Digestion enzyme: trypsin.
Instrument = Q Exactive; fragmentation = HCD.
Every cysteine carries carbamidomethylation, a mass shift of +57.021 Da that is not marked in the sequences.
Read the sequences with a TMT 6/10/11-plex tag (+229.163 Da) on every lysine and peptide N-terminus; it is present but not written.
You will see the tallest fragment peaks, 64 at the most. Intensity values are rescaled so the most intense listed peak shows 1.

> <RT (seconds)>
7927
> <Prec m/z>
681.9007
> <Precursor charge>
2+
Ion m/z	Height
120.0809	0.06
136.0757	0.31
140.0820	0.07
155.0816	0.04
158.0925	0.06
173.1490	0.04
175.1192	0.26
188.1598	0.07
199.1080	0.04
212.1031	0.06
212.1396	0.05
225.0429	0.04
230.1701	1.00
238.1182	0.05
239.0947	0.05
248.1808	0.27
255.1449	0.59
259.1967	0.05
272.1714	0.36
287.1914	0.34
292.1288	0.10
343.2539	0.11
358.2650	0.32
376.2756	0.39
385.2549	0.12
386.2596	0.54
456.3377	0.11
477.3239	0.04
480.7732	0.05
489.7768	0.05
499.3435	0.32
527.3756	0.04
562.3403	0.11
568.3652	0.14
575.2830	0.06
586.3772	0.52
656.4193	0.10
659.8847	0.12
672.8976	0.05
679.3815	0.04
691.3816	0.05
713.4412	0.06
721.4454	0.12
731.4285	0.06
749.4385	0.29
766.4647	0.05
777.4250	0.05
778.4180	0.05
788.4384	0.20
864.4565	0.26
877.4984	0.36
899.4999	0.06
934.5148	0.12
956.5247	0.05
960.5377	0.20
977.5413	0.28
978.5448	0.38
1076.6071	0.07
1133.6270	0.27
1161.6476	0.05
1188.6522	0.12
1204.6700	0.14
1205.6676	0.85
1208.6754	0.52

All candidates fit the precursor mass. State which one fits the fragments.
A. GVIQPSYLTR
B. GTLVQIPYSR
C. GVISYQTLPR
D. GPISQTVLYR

Option C. b and y ions matched to peaks: 7 for A, 3 for B, 14 for C and 3 for D.

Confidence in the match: 99%
Identified fragments: 230.1701 is whole tag; 255.1449 is y2-NH3; 386.2596 is b2; 586.3772 is b4; 978.5448 is b7; 272.1714 is y2; 877.4984 is b6; 287.1914 is b1; 358.2650 is a2; 499.3435 is b3; 136.0757 is imm(Y); 749.4385 is b5; 977.5413 is y8; 864.4565 is y7; 175.1192 is y1; 960.5377 is b7-H2O; 568.3652 is b4-H2O; 721.4454 is a5; 385.2549 is y3; 292.1288 is int YQ; 1076.6071 is y9; 158.0925 is y1-NH3; 731.4285 is b5-H2O; 259.1967 is a1; 777.4250 is y6; 672.8976 is precursor-H2O++